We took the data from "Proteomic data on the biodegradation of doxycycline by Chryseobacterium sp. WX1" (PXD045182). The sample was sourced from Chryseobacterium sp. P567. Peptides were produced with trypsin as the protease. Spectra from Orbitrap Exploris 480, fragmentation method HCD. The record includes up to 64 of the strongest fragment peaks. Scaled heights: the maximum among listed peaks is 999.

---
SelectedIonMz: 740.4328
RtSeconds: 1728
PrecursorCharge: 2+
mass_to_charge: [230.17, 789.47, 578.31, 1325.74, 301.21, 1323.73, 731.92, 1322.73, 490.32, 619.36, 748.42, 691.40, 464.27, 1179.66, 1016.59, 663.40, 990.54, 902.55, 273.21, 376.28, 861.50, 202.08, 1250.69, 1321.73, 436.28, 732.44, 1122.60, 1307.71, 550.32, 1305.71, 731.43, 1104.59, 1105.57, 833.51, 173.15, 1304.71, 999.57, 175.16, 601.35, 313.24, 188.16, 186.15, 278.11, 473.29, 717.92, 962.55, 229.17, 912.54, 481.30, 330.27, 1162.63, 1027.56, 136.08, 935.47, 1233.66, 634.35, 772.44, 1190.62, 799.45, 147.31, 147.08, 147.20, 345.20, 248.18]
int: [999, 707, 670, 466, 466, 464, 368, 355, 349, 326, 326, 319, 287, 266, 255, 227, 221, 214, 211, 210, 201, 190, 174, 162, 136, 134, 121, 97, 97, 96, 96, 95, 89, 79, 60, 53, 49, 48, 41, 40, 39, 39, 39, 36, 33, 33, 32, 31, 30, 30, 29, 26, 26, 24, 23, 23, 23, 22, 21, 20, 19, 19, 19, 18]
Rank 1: (tmt)-AYNIGIENK(tmt)
ID confidence: firm
Other possibilities: none close
Precursor error: +0.8 ppm; Intensity explained: 72%
Peak labels:
mz,ion
136.08,immonium Y
230.17,whole tag
273.21,a1
278.11,int(YN)
301.21,b1
376.28,y1
436.28,a2
464.27,b2
473.29,y2-NH3
490.32,y2
550.32,a3
578.31,b3
601.35,y3-H2O
619.36,y3
663.40,a4
691.40,b4
731.43,precursor-H2O++
731.92,precursor-NH3++
732.44,y4
748.42,b5
772.44,y5-NH3
789.47,y5
833.51,a6
861.50,b6
902.55,y6
962.55,a7
990.54,b7
999.57,y7-NH3
1016.59,y7
1104.59,b8
1162.63,y8-NH3
1179.66,y8